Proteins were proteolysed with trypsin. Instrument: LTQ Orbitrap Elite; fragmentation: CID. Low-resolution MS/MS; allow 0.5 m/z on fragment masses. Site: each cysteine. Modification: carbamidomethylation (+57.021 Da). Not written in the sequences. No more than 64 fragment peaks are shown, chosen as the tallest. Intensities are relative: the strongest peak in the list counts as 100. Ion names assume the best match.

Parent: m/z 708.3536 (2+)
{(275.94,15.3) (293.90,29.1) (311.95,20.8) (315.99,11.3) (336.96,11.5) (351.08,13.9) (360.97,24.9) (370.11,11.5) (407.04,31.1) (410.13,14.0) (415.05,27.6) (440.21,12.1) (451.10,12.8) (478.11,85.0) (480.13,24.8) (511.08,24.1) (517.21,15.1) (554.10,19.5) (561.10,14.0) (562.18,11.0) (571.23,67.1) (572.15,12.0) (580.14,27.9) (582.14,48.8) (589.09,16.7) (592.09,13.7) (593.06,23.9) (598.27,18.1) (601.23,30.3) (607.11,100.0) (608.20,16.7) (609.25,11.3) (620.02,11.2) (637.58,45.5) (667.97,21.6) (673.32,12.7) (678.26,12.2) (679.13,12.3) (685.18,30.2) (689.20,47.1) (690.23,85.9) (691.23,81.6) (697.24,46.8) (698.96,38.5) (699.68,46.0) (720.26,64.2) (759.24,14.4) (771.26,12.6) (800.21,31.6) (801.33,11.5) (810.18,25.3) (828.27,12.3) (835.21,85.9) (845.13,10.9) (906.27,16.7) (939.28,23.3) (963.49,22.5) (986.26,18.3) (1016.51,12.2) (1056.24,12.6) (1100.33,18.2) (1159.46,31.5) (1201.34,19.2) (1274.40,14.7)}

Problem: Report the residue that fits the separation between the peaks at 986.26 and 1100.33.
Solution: The step is 114.07; asparagine (N) has residue mass 114.04 and matches it.

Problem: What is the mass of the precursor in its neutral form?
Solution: First m/z − 1.00728, then × 2: 1414.693 Da.

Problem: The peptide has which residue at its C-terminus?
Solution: Residue: arginine (R).

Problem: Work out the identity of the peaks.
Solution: 315.99 is b3, 360.97 is y2, 554.10 is y4-NH3, 571.23 is y4, 572.15 is y4 iso1, 598.27 is b6-H2O, 601.23 is y10(2+), 685.18 is y5, 698.96 is precursor-H2O(2+), 800.21 is y6, 801.33 is y6 iso1, 828.27 is b8-NH3, 845.13 is b8, 986.26 is y8, 1100.33 is y9, 1201.34 is y10

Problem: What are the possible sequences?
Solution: TLTNGEDNPLWR
Conf.: 0.99

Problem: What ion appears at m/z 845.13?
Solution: m/z 845.13 represents b8, namely the first 8 residues (TLTNGEDN), charge 1+.

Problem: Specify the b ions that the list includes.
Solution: b3 and b8.

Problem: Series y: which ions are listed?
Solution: y2, y4, y5, y6, y8, y9 and y10.